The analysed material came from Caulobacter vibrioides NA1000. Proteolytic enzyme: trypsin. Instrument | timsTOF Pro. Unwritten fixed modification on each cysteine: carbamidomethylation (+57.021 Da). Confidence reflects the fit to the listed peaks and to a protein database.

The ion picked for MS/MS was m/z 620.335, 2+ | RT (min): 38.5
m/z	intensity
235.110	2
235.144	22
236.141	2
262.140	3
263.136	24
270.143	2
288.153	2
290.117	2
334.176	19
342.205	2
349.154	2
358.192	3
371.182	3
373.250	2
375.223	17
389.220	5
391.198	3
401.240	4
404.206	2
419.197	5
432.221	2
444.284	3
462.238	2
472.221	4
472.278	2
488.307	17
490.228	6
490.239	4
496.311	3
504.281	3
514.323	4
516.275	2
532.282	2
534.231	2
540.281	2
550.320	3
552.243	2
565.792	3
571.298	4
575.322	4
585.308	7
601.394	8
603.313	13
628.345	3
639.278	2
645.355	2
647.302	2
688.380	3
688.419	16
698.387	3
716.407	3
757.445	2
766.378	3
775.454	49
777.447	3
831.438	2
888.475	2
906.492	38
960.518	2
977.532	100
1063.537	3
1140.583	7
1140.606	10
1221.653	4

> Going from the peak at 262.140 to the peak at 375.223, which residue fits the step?
Gap 113.083: leucine or isoleucine (L/I), residue mass 113.084.

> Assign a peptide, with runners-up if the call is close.
VYAMSSLILDK [secure]

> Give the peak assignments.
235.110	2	none
235.144	22	a2+
236.141	2	none
262.140	3	y2+
263.136	24	b2+
270.143	2	int SSL-H2O
288.153	2	int SSL
290.117	2	int AMS
334.176	19	b3+
342.205	2	none
349.154	2	none
358.192	3	y3-NH3+
371.182	3	none
373.250	2	none
375.223	17	y3+
389.220	5	none
391.198	3	none
401.240	4	int SSLI
404.206	2	none
419.197	5	int MSSL
432.221	2	none
444.284	3	none
462.238	2	none
472.221	4	none
472.278	2	none
488.307	17	y4+
490.228	6	none
490.239	4	none
496.311	3	none
504.281	3	none
514.323	4	none
516.275	2	none
532.282	2	none
534.231	2	b5-H2O+
540.281	2	none
550.320	3	none
552.243	2	b5+
565.792	3	none
571.298	4	none
575.322	4	none
585.308	7	none
601.394	8	y5+
603.313	13	none
628.345	3	none
639.278	2	b6+
645.355	2	none
647.302	2	none
688.380	3	none
688.419	16	y6+
698.387	3	none
716.407	3	none
757.445	2	y7-H2O+
766.378	3	none
775.454	49	y7+
777.447	3	none
831.438	2	none
888.475	2	y8-H2O+
906.492	38	y8+
960.518	2	b9-H2O+
977.532	100	y9+
1063.537	3	none
1140.583	7	none
1140.606	10	y10+
1221.653	4	none

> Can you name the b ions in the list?
b2, b3, b5 and b6.